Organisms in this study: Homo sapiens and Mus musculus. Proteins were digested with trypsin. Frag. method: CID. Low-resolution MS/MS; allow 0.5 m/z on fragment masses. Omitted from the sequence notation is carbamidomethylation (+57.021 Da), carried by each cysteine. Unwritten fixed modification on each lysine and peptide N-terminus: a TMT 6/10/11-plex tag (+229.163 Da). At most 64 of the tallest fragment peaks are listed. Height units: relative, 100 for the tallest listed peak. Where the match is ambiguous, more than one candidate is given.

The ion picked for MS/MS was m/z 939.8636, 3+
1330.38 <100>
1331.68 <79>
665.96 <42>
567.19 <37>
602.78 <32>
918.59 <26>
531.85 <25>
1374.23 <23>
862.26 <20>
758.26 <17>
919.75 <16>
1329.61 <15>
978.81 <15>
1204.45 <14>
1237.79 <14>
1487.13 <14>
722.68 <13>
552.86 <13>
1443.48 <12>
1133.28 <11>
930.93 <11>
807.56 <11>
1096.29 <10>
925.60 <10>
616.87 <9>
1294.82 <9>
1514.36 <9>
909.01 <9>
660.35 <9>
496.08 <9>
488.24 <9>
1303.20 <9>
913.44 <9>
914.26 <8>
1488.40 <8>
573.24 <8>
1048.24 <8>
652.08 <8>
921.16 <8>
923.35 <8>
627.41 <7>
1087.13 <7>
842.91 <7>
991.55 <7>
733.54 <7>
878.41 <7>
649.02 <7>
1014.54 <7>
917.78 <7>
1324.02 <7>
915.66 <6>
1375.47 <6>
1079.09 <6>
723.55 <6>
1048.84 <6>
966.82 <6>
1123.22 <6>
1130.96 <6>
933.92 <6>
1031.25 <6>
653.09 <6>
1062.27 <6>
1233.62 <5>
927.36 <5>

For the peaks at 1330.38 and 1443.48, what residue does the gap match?
Difference 113.10, in line with leucine or isoleucine (L/I) (residue mass 113.08).

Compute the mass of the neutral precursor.
The value is 2816.569 Da, the product of (m/z − 1.00728) and 3.

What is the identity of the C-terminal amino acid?
Lysine (K).

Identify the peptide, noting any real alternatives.
LTESSDEAAAVALPEEELKK (confident, 99%)

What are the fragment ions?
488.24,y4 2+
552.86,y5 2+
1233.62,y6
1330.38,y7
665.96,y7 2+
1443.48,y8
807.56,y10 2+
842.91,y11 2+
878.41,y12 2+
978.81,y14 2+
1237.79,y19 2+
573.24,b3
862.26,b6
496.08,b7 2+
1062.27,b8
1133.28,b9
567.19,b9 2+
1204.45,b10
602.78,b10 2+
1303.20,b11
652.08,b11 2+
1374.23,b12

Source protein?
Rab3 GTPase-activating protein catalytic subunit (Rab3gap1, A0A1D5RLG3, Mus musculus), residues 904 to 923.

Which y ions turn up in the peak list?
y4, y5, y6, y7, y8, y10, y11, y12, y14 and y19.